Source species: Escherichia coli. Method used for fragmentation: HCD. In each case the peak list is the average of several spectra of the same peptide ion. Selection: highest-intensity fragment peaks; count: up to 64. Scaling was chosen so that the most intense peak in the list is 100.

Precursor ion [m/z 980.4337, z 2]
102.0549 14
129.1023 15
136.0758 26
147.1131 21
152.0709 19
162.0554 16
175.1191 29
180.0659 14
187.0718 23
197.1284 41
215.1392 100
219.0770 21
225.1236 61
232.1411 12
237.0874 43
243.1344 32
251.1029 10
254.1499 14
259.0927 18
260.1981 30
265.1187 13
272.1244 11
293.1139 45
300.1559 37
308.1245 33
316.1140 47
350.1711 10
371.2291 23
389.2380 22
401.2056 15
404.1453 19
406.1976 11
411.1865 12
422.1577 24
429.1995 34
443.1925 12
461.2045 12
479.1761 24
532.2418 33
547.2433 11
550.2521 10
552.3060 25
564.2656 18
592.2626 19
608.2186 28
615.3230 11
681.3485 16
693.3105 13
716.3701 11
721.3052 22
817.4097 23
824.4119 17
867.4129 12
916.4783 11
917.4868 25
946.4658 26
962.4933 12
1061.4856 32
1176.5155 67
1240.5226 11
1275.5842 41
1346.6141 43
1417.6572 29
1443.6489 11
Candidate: ELGY[Oxidation]AAVDDETTQQT[Oxidation]MR
Confidence in the match: 0.90
Protein's organism: Escherichia coli; Stretches of unproven order: E1-L2, Y4-A5, A6-V7, D8-M16
Explained peaks:
| m/z | ion |
|---|---|
| 215.1392 | a2 |
| 225.1236 | b2-18 |
| 300.1559 | b3 |
| 308.1245 | internal GY[Oxidation]A |
| 532.2418 | b5-18 |
| 243.1344 | b2 |
| 175.1191 | y1 |
| 136.0758 | Imm-Y |
| 102.0549 | a1 |
| 461.2045 | b4-18 |
| 1240.5226 | y10 |
| 350.1711 | internal LGY[Oxidation] |
| 550.2521 | b5 |